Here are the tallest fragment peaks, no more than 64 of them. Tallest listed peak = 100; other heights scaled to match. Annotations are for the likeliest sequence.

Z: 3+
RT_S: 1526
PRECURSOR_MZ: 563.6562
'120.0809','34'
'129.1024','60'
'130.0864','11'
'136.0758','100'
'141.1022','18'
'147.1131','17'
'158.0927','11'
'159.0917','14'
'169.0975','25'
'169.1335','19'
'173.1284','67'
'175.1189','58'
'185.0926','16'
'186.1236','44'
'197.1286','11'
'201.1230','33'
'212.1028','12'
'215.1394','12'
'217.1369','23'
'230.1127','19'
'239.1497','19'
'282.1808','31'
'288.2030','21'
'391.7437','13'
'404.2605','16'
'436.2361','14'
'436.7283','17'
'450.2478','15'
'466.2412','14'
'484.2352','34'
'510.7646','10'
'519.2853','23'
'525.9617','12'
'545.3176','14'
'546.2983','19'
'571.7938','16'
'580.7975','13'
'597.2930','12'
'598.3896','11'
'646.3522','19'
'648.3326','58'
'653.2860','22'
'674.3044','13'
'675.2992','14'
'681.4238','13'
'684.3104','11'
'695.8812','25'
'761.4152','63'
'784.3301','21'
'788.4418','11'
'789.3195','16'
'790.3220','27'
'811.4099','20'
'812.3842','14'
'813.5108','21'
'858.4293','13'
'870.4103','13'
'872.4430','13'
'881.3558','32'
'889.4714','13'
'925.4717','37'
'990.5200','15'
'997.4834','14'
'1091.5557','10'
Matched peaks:
y1: 175.1189
y3: 404.2605
y4: 519.2853
y5: 648.3326
y6: 761.4152
y7: 889.4714
y8: 990.5200
y9: 1091.5557
y9++: 546.2983
y11++: 646.3522
y12++: 695.8812
y13++: 788.4418
y13+++: 525.9617
b5: 598.3896
y1-NH3: 158.0927
y7-NH3: 872.4430
y7-H2O++: 436.2361
y7-NH3++: 436.7283
b2-NH3: 282.1808
b2-H2O++: 141.1022
b6-H2O: 681.4238
b7-H2O++: 391.7437
Possible sequences:
  IK[Carbamidomethyl]VSLTTQLEDTKR | possible
  [Carbamidomethyl]-IKVSLTTQLEDTKR | possible
Source protein: Myosin heavy chain, muscle (PSYICH_LOCUS1747, A0A9P0CBR1)
Protein positions: 1301-1314
Species: Psylliodes chrysocephalus

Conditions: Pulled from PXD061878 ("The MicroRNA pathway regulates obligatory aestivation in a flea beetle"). Taxon: Psylliodes chrysocephalus. The proteins were cleaved with trypsin. Fragmentation was carried out by HCD, with Q Exactive as the instrument.